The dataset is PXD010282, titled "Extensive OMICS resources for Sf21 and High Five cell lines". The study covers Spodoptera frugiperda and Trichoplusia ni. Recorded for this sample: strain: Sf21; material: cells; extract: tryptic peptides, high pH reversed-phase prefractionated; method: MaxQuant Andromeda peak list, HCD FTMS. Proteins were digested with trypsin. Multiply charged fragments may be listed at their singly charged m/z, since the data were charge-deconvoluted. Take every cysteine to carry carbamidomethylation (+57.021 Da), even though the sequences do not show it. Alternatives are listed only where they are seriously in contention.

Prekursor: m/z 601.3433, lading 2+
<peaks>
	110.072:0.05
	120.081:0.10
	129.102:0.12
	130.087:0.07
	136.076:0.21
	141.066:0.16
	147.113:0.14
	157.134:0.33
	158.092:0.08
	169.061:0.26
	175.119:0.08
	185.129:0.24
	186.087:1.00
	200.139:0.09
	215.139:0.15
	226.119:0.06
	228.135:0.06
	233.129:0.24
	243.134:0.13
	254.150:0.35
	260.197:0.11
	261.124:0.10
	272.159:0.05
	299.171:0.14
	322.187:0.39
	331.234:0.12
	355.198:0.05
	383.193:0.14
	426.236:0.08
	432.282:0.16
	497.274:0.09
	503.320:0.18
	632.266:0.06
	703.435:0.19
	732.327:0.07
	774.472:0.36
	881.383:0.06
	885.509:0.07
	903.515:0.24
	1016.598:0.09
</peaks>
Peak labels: [(129.102, "y1-18"), (130.087, "y1-17"), (147.113, "y1"), (157.134, "int(AL-28)"), (158.092, "a2"), (169.061, "b2-17"), (185.129, "int(AL)"), (186.087, "b2"), (200.139, "int(NL-28)"), (215.139, "int(LE-28)"), (228.135, "int(NL)"), (243.134, "int(LE)"), (254.150, "int(ATV-18)"), (260.197, "y2"), (272.159, "int(ATV)"), (299.171, "b3"), (331.234, "y3"), (432.282, "y4"), (503.320, "y5"), (703.435, "y7"), (774.472, "y8"), (885.509, "y9-18"), (903.515, "y9"), (1016.598, "y10")]
Rank 1: ANLEATVATALK (99%)
Modified residues: none
Chemical formula: C52H92N14O18
Calculated monoisotopic mass: 1200.6714 Da
Mass error: +0.5 ppm
Share of listed intensity explained: 71%
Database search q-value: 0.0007
Precursor neutral mass: 1200.672 Da